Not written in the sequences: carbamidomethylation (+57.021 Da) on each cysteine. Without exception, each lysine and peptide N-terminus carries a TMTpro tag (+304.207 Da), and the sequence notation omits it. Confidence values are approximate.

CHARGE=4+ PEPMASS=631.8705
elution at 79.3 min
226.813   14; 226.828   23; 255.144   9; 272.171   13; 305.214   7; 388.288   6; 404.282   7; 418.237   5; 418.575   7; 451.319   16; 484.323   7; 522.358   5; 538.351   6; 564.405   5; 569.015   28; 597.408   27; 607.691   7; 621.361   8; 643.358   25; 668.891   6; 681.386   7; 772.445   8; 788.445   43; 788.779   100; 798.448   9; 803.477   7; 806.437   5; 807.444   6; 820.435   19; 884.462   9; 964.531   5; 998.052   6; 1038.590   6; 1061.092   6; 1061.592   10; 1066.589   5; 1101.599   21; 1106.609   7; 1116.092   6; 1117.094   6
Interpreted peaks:
ion	m/z
y2 +PR	272.171
y4 +LV	484.323
y5 +I	597.408
y12²⁺	803.477
y13³⁺ +V	569.015
y17²⁺	1061.092
b1 +V	404.282
b5	820.435
b13²⁺	964.531
y2-NH3	255.144
intact tag	305.214
y17²⁺ 13C	1061.592
Best candidate: VTAEDVLKPGTADILVPR and a sodium ion in place of a proton (+21.982 Da), position not fixed by the fragments, probability 40%

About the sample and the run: The protein sample was treated with trypsin for digestion. The data come from Orbitrap Fusion Lumos.